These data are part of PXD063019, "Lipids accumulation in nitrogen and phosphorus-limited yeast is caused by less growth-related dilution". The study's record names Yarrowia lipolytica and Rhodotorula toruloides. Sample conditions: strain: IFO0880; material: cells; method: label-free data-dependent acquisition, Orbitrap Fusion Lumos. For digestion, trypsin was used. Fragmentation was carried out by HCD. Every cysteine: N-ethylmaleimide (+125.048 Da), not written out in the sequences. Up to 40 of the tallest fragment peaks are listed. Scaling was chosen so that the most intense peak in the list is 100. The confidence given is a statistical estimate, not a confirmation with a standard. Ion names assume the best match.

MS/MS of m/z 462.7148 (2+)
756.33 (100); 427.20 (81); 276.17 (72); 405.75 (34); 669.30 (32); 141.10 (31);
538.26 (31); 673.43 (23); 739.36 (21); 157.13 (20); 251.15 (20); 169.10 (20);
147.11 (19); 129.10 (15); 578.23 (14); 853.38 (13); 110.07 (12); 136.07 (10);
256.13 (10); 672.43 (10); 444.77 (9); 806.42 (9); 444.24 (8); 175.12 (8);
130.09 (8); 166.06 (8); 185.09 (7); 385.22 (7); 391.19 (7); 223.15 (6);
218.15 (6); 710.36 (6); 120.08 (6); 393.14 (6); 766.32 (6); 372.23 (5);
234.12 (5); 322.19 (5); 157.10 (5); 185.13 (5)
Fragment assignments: y1 (175.12), y2 (276.17), y3 (391.19), y4 (538.26), y5 (669.30), y6 (756.33), y7 (853.38), y7 2+ (427.20), b2 (169.10), b3 (256.13), a2 (141.10), int(PS-CO) (157.10), int(PS) (185.09), int(PSMFD) (578.23), imm F (120.08)
Assignment: APSMFDTR
Confidence: 0.99
Could also be: none close
Molecular formula: C39H61N11O13S
Monoisotopic mass: 923.4171 Da
Precursor error: -2.2 ppm
Explained intensity: 61%
Backbone bonds with an ion: 7 of 7
Protein: Small ribosomal subunit protein eS1 (RPS1, A0A511K9V3)
Protein positions: 1017-1024
Neutral mass: 923.415 Da